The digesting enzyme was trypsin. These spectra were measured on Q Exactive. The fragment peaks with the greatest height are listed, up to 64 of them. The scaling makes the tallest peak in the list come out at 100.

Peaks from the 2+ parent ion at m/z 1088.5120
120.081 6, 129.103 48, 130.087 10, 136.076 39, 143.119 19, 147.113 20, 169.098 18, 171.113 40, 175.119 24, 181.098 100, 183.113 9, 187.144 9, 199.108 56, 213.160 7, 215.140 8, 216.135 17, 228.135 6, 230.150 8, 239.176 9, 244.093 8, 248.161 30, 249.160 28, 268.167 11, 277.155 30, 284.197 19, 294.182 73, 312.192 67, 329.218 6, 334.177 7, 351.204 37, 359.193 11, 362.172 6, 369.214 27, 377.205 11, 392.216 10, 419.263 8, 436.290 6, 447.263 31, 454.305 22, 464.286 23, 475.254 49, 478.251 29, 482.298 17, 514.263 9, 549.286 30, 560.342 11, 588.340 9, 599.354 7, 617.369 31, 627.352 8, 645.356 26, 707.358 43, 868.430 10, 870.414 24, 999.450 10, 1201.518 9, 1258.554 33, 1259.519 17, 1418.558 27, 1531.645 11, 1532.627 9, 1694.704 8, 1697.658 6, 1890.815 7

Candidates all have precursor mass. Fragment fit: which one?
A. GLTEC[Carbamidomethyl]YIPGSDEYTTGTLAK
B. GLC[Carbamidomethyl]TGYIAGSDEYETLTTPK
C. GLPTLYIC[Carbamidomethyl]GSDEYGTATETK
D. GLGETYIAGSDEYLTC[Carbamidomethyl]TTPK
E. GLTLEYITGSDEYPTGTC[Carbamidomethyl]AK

C, which is GLPTLYIC[Carbamidomethyl]GSDEYGTATETK. Count the b and y ions that match: 2 for A, 2 for B, 18 for C, 3 for D and 2 for E.

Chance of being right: 0.99
Fragment annotation: y(1)-H2O 129.103 | y(1)-NH3 130.087 | imm. Y 136.076 | a(2) 143.119 | y(1) 147.113 | b(2) 171.113 | int. PT-H2O 181.098 | int. TL-CO 187.144 | int. PT 199.108 | int. TL 215.140 | y(2)-H2O 230.150 | y(2) 248.161 | int. LY-CO 249.160 | b(3) 268.167 | int. LY 277.155 | int. LPT-H2O 294.182 | int. LPT 312.192 | b(4)-H2O 351.204 | y(3)-H2O 359.193 | b(4) 369.214 | y(3) 377.205 | a(5) 454.305 | b(5)-H2O 464.286 | int. PTLY 475.254 | y(4) 478.251 | b(5) 482.298 | y(5) 549.286 | int. PTLYI 588.340 | a(6) 617.369 | b(6)-H2O 627.352 | b(6) 645.356 | y(7) 707.358 | y(8) 870.414 | y(9) 999.450 | y(11) 1201.518 | y(12) 1258.554 | y(13) 1418.558 | y(14) 1531.645 | y(15) 1694.704 | y(17)-H2O 1890.815